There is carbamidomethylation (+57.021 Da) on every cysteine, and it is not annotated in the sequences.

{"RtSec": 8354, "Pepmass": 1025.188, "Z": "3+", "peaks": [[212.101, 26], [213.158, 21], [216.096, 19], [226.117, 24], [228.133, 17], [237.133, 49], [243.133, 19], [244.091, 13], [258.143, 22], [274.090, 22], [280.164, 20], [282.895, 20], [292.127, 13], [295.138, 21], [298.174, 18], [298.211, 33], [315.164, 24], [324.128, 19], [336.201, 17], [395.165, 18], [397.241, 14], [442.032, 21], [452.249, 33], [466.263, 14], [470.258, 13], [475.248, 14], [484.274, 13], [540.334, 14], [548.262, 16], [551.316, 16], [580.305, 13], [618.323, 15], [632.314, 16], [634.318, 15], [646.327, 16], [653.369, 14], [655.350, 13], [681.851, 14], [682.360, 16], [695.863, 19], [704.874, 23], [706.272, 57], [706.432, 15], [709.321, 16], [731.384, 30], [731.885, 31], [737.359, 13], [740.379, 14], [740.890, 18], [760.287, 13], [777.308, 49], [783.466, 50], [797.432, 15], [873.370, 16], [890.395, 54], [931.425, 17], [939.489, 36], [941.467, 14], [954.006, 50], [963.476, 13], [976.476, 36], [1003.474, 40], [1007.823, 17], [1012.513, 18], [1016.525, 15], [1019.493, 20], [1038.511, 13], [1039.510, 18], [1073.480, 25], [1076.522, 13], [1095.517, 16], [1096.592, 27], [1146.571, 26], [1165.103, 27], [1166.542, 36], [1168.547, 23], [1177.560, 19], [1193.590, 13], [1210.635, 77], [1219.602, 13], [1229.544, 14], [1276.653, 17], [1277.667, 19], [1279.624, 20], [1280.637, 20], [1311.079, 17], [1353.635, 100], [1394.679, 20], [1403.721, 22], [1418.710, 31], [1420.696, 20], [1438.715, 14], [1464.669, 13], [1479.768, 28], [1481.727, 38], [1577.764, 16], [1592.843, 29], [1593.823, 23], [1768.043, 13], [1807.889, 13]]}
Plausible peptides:
1. VVVLESRPTDNPTALSNLYILAGHENSY selected as M+1: favoured
2. VVVLESRPTDNPTALSN(deam)LYILAGHENSY: outside chance
A deamidated peptide is hard to tell from a heavier isotope of the unmodified one.
From protein: Mitogen-activated protein kinase kinase kinase kinase (MAP4K5, A0A671X3R1)
Residues: 894-921
Neutral mass: 3072.542 Da (M+1 peak)
Peak labels for the first candidate: 298.211 -> b3, 315.164 -> LSN internal, 324.128 -> GHE internal, 395.165 -> AGHE internal, 470.258 -> PTALS internal, 540.334 -> b5, 695.863 -> b13-H2O++, 704.874 -> b13++, 706.272 -> y6, 731.384 -> b14-H2O++, 731.885 -> b14-NH3++, 740.379 -> b14++, 760.287 -> y7-NH3, 777.308 -> y7, 783.466 -> b7, 873.370 -> y8-NH3, 890.395 -> y8, 954.006 -> b18++, 1003.474 -> y9, 1096.592 -> b10, 1166.542 -> y10, 1210.635 -> b11, 1279.624 -> y11, 1280.637 -> y11 isotope, 1479.768 -> b14, 1592.843 -> b15

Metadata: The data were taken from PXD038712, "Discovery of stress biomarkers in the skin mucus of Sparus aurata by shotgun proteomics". Derived from Sparus aurata. Sample details: material: skin mucus; treatment: hypoxia. The protein sample was treated with trypsin for digestion. Which instrument? Q Exactive.